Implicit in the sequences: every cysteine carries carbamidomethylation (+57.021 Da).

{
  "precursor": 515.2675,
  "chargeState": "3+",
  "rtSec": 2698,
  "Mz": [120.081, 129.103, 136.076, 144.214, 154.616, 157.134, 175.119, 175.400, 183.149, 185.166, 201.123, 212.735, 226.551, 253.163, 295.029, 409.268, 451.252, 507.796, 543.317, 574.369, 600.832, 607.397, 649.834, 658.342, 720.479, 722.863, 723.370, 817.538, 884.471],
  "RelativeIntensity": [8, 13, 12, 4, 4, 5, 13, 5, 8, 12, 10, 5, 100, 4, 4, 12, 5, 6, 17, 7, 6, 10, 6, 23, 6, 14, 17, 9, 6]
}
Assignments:
175.119  y1
451.252  y8++
507.796  y9++
543.317  y10++
600.832  y11++
658.342  y12++
722.863  y13++
884.471  y8-NH3
649.834  y12-NH3++
201.123  a2
120.081  imm F
723.370  y13++ isotope
Putative IDs: {"VEDDAIAFRPPGTR": 0.99}
Modified residues: none | Theoretical neutral mass: 1542.7791 Da | Error: +1.0 ppm | Cleavages seen: 7 of 13 | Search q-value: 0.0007 | Protein match: Histone acetyltransferase type B catalytic subunit (FOMPIDRAFT_1037478, S8FAF4) | Location: 115-128

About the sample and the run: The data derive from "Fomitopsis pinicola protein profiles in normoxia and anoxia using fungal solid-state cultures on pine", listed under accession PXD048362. Source species: Fomitopsis pinicola. Digestion enzyme: trypsin. For these measurements the instrument was Orbitrap Exploris 480.